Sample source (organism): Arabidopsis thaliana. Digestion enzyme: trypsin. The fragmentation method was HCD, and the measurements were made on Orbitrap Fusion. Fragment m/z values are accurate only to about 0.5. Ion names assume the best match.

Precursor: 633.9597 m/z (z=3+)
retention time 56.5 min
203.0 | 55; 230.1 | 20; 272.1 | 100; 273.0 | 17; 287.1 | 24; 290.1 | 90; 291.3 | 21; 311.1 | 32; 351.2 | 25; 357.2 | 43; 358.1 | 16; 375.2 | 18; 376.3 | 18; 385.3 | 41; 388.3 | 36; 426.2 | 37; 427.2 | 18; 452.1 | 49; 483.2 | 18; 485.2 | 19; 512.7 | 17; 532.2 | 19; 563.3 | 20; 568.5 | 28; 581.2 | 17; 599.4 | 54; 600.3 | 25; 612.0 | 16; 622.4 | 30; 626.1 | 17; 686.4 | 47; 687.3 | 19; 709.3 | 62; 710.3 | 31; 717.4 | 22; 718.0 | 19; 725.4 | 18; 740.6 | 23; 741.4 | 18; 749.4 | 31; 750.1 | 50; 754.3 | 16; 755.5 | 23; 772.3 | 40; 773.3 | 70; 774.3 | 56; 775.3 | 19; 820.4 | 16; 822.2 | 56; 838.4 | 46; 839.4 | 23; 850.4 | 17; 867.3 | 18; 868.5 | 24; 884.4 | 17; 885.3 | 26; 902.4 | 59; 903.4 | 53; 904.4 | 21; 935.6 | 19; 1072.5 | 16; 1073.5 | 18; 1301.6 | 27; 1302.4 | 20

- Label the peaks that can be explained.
  351.2 = y3 +GM[Oxidation]K, 452.1 = y4 +T, 686.4 = y6 +SF, 773.3 = y7 +S, 902.4 = y8 +E, 1072.5 = y10 +GL, 749.4 = y14^2, 203.0 = b2 +SD, 290.1 = b3 +S, 884.4 = y8-H2O, 272.1 = b3-H2O, 868.5 = b17-H2O^2, 375.2 = a4, 599.4 = y5 or b6, 885.3 = b9 or y8-NH3, 1301.6 = y12 or b13, 687.3 = y6 M+1

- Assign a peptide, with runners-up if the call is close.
    SDSLPVNDGLESSFTGM[Oxidation]K, 0.99